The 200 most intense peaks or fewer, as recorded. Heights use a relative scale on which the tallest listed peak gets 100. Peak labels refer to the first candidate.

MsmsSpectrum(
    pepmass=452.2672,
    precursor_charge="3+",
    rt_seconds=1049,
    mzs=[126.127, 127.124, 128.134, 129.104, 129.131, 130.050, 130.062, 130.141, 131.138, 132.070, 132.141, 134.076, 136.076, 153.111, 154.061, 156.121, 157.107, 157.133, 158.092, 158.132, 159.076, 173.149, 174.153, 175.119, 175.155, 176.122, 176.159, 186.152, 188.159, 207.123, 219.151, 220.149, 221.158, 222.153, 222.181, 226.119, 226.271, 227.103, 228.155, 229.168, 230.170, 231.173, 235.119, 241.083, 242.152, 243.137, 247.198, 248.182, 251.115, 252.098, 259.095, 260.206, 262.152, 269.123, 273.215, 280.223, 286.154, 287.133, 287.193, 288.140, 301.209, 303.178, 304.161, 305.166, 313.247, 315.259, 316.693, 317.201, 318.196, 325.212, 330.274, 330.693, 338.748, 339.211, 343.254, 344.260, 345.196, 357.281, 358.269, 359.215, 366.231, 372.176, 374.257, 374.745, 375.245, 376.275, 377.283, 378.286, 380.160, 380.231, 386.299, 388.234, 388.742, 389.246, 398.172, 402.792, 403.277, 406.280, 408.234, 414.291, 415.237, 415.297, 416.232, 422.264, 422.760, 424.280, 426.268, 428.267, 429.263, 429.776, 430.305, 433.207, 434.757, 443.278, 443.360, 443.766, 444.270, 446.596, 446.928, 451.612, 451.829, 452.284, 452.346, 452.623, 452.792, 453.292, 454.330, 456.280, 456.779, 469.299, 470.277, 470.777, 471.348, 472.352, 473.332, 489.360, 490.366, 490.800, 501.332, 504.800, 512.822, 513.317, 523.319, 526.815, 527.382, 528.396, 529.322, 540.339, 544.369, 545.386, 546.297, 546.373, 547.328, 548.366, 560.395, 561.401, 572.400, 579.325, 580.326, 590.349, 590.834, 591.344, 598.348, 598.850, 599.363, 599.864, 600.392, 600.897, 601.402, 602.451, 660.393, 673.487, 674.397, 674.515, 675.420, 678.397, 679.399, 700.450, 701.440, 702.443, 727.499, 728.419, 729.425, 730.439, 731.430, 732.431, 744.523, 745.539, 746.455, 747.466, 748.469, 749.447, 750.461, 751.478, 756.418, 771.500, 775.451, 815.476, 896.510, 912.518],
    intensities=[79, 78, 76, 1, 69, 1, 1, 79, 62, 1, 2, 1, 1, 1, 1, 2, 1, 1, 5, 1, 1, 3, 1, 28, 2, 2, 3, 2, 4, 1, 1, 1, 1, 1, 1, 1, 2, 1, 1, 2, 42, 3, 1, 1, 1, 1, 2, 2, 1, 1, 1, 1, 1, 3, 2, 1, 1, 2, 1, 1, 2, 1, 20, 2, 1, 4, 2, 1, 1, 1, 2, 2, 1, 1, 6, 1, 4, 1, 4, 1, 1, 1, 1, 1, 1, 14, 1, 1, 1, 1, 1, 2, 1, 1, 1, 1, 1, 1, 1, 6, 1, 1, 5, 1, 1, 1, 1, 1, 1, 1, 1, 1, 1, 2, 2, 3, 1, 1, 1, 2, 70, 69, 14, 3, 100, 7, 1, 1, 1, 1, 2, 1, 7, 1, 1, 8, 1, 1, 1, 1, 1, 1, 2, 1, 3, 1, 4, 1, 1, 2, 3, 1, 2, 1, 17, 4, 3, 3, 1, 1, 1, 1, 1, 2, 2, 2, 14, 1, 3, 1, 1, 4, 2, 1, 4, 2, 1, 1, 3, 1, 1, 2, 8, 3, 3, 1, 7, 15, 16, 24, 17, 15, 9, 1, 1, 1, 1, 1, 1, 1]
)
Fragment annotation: y1 +R (175.119), y2 +Q (303.178), y4 +YL (579.325), y5 +V (678.397), y6++ +H (408.234), y7 +P (912.518), b1 +(tmt)-G (287.193), b2++ +R (222.153), b3 +P (540.339), b4++ +H (339.211), b5++ +V (388.742), b6++ +Y (470.277), b7++ +L (526.815), b8++ +Q (590.834), y1-NH3 (158.092), y2-NH3 (286.154), b2-NH3 (426.268), b3-NH3 (523.319), b4-NH3 (660.393), b4-NH3++ (330.693), b5-NH3++ (380.231), p-NH3+++ (446.596), Y immonium (136.076), tag ion (230.170), tag reporter (126.127), tag reporter (127.124), tag reporter (128.134), tag reporter (129.131), tag reporter (130.141), tag reporter (131.138), tag reporter 13C (132.141), y1 13C (176.122), tag ion 13C (231.173), b5++ 13C (389.246), p-NH3+++ 13C (446.928), b6++ 13C (470.777), y4 13C (580.326), y5 13C (679.399)
Peptide call: (tmt)-GRPHVYLQR
ID confidence: 90%
Other possibilities: nothing close
Modifications: a TMT 6/10/11-plex tag on the N-terminus; Precursor mass error: -2.6 ppm; Share of listed intensity explained: 46%; Bonds covered: 8 of 8; Protein match: Uncharacterized protein KIAA2013 (KIAA2013, Q8IYS2); Residues: 197-205; Protein's organism: Homo sapiens

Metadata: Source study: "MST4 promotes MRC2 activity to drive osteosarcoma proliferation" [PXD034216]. The sample is from Homo sapiens. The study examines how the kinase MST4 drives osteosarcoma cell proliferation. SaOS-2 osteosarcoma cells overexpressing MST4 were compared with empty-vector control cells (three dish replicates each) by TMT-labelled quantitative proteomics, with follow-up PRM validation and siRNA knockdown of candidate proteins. Recorded for this sample: strain: SaOS-2; material: osteosarcoma cells; tmt mix: MST4 overexpression and empty vector control, three replicates each. Proteins were digested with trypsin. MS2 spectra: HCD, acquired on Orbitrap Fusion.